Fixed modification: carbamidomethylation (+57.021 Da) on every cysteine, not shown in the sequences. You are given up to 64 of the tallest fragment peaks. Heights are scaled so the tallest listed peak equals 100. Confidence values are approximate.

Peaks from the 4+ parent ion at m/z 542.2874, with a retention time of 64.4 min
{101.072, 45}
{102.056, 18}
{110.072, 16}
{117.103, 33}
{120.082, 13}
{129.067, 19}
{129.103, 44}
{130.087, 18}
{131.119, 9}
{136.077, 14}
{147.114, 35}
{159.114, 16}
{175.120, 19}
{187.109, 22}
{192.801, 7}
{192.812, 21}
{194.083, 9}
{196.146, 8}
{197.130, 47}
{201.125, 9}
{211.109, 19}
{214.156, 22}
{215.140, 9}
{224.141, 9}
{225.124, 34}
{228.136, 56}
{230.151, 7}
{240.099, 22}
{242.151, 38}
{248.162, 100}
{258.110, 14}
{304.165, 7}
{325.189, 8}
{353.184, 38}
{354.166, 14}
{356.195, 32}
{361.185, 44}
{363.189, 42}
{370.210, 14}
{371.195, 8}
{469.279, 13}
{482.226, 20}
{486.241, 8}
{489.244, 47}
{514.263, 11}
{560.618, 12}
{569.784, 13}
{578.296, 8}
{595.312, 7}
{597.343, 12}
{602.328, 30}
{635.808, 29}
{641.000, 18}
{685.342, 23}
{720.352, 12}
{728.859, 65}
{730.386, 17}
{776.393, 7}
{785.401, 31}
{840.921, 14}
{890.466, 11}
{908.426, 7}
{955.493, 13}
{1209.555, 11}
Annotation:
248.16: y2
728.86: y13 2+
228.14: b2
101.07: imm(Q)
129.10: y1-H2O
363.19: y3
242.15: internal QL
147.11: y1
356.20: b3
785.40: y14 2+
635.81: y11 2+
685.34: y12 2+
187.11: internal SV
214.16: internal QL-CO
211.11: b2-NH3
130.09: y1-NH3
110.07: imm(H)
159.11: internal SV-CO
370.21: internal QQL
840.92: y15-NH3 2+
569.78: y10-NH3 2+
469.28: b4
597.34: b5
720.35: y13-NH3 2+
890.47: y8
514.26: y9 2+
201.13: internal IS
578.30: y10 2+
486.24: y13 3+
230.15: y2-H2O
776.39: y14-H2O 2+
Ranking:
1. VQQLQISVDQHGDNLKN(deam)TK (98%)
Modified residues: deamidation on N17
Intensity explained: 57%
Source protein: Keratin, type II cytoskeletal 4 (KRT4, P19013)
Location: 334-352
Protein's organism: Homo sapiens
Measured neutral mass: 2165.120 Da
Residues whose order the peaks leave open: V1-Q2, G12-K16

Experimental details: organism=Homo sapiens. The sample: material: saliva; clinical group: healthy; fraction: 7. Cleavage enzyme: trypsin. For these spectra the fragmentation method was HCD.